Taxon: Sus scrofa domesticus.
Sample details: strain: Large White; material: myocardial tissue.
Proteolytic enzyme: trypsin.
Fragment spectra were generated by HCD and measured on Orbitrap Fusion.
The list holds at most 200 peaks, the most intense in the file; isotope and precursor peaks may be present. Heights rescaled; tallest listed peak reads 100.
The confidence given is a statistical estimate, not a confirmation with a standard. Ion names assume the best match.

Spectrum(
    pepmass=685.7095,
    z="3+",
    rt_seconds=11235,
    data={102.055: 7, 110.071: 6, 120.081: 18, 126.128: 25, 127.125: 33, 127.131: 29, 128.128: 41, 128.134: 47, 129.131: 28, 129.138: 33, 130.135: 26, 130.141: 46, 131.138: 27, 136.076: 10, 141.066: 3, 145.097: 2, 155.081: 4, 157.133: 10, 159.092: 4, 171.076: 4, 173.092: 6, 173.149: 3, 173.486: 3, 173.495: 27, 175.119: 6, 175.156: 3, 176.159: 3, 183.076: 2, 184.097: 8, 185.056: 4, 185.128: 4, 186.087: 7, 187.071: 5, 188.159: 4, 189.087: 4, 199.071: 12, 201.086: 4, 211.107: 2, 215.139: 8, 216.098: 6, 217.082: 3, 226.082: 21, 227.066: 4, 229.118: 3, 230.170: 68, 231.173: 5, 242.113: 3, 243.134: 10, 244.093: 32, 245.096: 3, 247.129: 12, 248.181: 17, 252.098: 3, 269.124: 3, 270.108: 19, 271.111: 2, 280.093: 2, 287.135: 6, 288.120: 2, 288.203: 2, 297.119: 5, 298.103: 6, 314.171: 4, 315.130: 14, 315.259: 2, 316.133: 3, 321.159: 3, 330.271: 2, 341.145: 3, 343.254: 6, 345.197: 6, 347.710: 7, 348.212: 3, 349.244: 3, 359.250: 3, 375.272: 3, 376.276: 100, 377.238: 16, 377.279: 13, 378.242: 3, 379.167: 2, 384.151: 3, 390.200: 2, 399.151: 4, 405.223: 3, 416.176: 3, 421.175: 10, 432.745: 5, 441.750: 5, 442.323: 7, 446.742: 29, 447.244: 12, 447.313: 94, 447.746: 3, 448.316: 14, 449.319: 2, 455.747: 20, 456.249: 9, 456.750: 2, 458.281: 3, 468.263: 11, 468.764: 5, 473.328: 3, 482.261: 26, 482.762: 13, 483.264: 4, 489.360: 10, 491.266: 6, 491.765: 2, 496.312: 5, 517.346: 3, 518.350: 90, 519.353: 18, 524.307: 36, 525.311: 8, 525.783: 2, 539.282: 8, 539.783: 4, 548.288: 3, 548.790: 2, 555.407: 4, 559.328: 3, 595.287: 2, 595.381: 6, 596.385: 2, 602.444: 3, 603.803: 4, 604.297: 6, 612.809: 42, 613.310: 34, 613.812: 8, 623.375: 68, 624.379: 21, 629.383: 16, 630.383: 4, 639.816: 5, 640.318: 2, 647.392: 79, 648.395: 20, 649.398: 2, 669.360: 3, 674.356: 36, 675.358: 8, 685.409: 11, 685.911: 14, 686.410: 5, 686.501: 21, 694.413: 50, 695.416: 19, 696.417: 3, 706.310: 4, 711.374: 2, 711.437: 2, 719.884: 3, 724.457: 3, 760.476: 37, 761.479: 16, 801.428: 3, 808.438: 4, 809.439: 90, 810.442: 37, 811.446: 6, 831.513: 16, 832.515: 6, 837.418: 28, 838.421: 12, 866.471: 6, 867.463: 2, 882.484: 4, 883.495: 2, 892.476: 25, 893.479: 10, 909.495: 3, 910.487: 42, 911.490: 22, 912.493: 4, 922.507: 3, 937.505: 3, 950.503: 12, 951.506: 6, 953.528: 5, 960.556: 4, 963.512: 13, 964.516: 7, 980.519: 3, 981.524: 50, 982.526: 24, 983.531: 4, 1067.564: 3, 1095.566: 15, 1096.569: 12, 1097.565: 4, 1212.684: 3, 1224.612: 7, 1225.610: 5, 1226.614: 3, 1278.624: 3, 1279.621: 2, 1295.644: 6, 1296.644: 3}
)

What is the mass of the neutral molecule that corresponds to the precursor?
2054.107 Da. Working: subtract the proton mass 1.00728 from the m/z, then multiply by 3.

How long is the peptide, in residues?
It contains 15 residues.

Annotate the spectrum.
- y_1+, 376.28
- y_2+, 447.31
- y_3+, 518.35
- y_4+, 647.39
- y_5+, 760.48
- y_6+, 831.51
- y_7+, 960.56
- b_1+, 377.24
- b_2+, 524.31
- b_3+, 623.38
- b_4+, 694.41
- b_5+, 809.44
- b_6+, 910.49
- b_7+, 981.52
- b_8+, 1095.57
- b_9+, 1224.61
- b_10+, 1295.64
- y_1-NH3+, 359.25
- y_4-H2O+, 629.38
- b_6-H2O+, 892.48
- b_7-H2O+, 963.51
- b_10-NH3+, 1278.62
- a_1+, 349.24
- a_2+, 496.31
- a_3+, 595.38
- a_7+, 953.53
- internal TA-CO, 145.10
- internal TA-H2O, 155.08
- internal AL-CO, 157.13
- internal TA, 173.09
- internal EA-H2O, 183.08
- internal AL, 185.13
- internal AN, 186.09
- internal AD, 187.07
- internal DT-CO, 189.09
- internal DT-H2O, 199.07
- internal EA, 201.09
- internal LE-CO, 215.14
- internal NE-CO, 216.10
- internal DT, 217.08
- internal NE-H2O, 226.08
- internal LE, 243.13
- internal NE, 244.09
- internal TAN-H2O, 269.12
- internal ADT-H2O, 270.11
- internal TAN, 287.14
- internal ADT, 288.12
- internal ANE-H2O, 297.12
- internal EAL, 314.17
- internal ANE, 315.13
- internal TANE, 416.18
- imm(E), 102.06
- imm(F), 120.08
- intact tag, 230.17
- tag reporter, 126.13
- tag reporter, 127.13
- tag reporter, 127.13
- tag reporter, 128.13
- tag reporter, 128.13
- tag reporter, 129.13
- tag reporter, 129.14
- tag reporter, 130.14
- tag reporter, 130.14
- tag reporter, 131.14
- intact tag M+1, 231.17
- internal NE M+1, 245.10
- internal ADT-H2O M+1, 271.11
- internal ANE M+1, 316.13
- y_1+ M+1, 377.28
- b_1+ M+1, 378.24
- y_2+ M+1, 448.32
- y_2+ M+2, 449.32
- y_3+ M+1, 519.35
- b_2+ M+1, 525.31
- a_3+ M+1, 596.39
- b_3+ M+1, 624.38
- y_4-H2O+ M+1, 630.38
- y_4+ M+1, 648.40
- y_4+ M+2, 649.40
- b_4+ M+1, 695.42
- b_4+ M+2, 696.42
- y_5+ M+1, 761.48
- b_5+ M+1, 810.44
- b_5+ M+2, 811.45
- y_6+ M+1, 832.52
- b_6-H2O+ M+1, 893.48
- b_6+ M+1, 911.49
- b_6+ M+2, 912.49
- b_7-H2O+ M+1, 964.52
- b_7+ M+1, 982.53
- b_7+ M+2, 983.53
- b_8+ M+1, 1096.57
- b_8+ M+2, 1097.57
- b_9+ M+1, 1225.61
- b_9+ M+2, 1226.61
- b_10-NH3+ M+1, 1279.62
- b_10+ M+1, 1296.64

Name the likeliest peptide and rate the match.
(tmt)-FFVADTANEALEAAK(tmt)
Assignment confidence: high, 99%
Next best: -